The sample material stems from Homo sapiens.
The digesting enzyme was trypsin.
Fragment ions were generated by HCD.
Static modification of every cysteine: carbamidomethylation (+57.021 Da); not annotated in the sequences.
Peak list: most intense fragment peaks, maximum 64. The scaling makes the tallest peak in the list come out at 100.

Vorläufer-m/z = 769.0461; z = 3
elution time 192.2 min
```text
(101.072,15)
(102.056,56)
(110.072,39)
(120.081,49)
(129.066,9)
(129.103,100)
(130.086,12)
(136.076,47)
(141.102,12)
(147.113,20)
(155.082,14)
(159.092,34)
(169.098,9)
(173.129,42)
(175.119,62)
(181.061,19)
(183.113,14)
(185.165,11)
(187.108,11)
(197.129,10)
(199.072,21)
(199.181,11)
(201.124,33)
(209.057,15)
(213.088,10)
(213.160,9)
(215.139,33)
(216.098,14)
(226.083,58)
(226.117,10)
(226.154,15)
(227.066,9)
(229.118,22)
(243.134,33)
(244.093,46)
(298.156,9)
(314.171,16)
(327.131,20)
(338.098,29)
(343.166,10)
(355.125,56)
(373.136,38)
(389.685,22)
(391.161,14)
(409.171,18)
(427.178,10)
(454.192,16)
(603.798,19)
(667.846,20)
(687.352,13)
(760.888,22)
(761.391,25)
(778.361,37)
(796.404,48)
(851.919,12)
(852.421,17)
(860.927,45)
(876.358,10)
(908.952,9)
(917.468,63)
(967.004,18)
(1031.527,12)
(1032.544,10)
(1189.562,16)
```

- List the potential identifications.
  1. ENEVLEAWKSLLDACESRR (99%)

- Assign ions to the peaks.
  102.056 (a(1)), 159.092 (imm W), 173.129 (SL-28 internal), 175.119 (y(1)), 183.113 (SL-18 internal), 185.165 (VL-28 internal), 201.124 (SL internal), 213.160 (VL internal), 215.139 (LE-28 internal), 216.098 (a(2)), 226.083 (b(2)-18), 227.066 (b(2)-17), 229.118 (EV internal), 243.134 (LE internal), 244.093 (b(2)), 314.171 (LEA internal), 355.125 (b(3)-18), 373.136 (b(3)), 389.685 (y(6)(2+)), 454.192 (b(4)-18), 603.798 (y(10)(2+)), 667.846 (y(11)(2+)), 760.888 (y(12)(2+)), 761.391 (y(12)(2+)+i), 778.361 (y(6)), 796.404 (y(13)(2+)), 851.919 (y(14)-18(2+)), 852.421 (y(14)-17(2+)), 860.927 (y(14)(2+)), 876.358 (y(7)-17), 908.952 (y(15)-17(2+)), 917.468 (y(15)(2+)), 967.004 (y(16)(2+)), 1031.527 (y(17)(2+)), 1189.562 (y(10)-17)

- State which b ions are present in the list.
  b2 and b3.

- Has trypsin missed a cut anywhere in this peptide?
  2: after K9 and R18.

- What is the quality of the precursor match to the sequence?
  With a calculated m/z of 769.0462, the error comes to -0.2 ppm.